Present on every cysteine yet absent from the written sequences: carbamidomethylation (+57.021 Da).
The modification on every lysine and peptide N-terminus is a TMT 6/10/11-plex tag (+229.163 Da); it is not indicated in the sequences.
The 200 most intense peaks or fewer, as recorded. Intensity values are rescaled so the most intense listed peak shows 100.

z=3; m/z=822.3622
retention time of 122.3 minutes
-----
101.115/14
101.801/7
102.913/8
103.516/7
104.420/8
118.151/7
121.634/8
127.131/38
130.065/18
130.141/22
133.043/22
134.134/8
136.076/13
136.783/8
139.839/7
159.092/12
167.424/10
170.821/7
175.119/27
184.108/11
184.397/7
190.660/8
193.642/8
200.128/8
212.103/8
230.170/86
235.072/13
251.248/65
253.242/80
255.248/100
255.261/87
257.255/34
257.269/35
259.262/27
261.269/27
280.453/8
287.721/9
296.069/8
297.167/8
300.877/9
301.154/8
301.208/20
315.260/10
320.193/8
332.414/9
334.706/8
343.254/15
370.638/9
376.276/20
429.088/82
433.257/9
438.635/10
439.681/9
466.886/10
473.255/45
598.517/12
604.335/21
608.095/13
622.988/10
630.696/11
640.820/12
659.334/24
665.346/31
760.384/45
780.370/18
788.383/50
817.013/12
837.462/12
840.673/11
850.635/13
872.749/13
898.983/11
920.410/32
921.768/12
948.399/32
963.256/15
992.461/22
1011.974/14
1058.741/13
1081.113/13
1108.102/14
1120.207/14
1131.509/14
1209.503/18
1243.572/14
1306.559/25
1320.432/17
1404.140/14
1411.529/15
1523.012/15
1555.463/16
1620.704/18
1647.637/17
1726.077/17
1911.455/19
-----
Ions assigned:
230.170 → tag ion
788.383 → b5
473.255 → b3
760.384 → a5
127.131 → reporter ion
920.410 → a6
948.399 → b6
175.119 → y1
1306.559 → y11
659.334 → b4
992.461 → y8
133.043 → immonium C(cam)
130.141 → reporter ion
301.208 → b1
1209.503 → y10
159.092 → immonium W
Proposed peptide: AGDWECPNPGCGNQNFAWR
Posterior probability: 99%
Alternatives: none in contention
Modified residues: only the fixed ones | Molecular formula: C103[13C]4H150N31[15N]O32S2 | Precursor mass error: +0.3 ppm | Cleavages seen: 9 of 18

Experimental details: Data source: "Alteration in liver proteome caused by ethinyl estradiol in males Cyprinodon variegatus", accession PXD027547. The biological source of the sample is Cyprinodon variegatus. The sample: run type: fraction series; material: liver; sex: male; TMT mix: 5 ethinyl estradiol 100 ng/L pools and 5 solvent control (DMSO) pools; time: 7 days exposure. The digesting enzyme was trypsin. Acquisition was done on LTQ Orbitrap Elite.